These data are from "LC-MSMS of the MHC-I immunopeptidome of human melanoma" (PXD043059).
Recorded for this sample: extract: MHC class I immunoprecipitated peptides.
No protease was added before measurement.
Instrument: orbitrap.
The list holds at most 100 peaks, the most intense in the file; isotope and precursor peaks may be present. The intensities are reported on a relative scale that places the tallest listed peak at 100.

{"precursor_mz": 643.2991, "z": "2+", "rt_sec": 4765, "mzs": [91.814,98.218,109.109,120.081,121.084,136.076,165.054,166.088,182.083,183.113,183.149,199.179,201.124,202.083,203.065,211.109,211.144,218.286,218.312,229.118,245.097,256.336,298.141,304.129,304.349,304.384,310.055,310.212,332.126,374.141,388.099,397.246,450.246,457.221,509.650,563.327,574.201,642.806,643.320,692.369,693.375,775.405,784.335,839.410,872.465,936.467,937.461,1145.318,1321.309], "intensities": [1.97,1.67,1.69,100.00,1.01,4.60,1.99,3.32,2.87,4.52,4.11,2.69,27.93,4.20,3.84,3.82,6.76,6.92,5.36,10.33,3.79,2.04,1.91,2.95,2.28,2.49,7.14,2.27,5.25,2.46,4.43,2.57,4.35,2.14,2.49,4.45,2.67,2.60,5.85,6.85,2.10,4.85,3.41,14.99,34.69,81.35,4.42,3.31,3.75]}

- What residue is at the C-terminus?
  Phenylalanine (F)

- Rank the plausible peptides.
  DSFPM(ox)ELRQF, probability 99%

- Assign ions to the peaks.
  166.088 y1, 450.246 y3, 563.327 y4, 692.369 y5, 839.410 y6, 936.467 y7, 203.065 b2, 775.405 y6-CH4SO, 872.465 y7-CH4SO, 332.126 b3-H2O, 245.097 internal-PM(ox), 643.320 internal-PM(ox)ELR, 120.081 imm(F), 121.084 imm(F)+i, 693.375 y5+i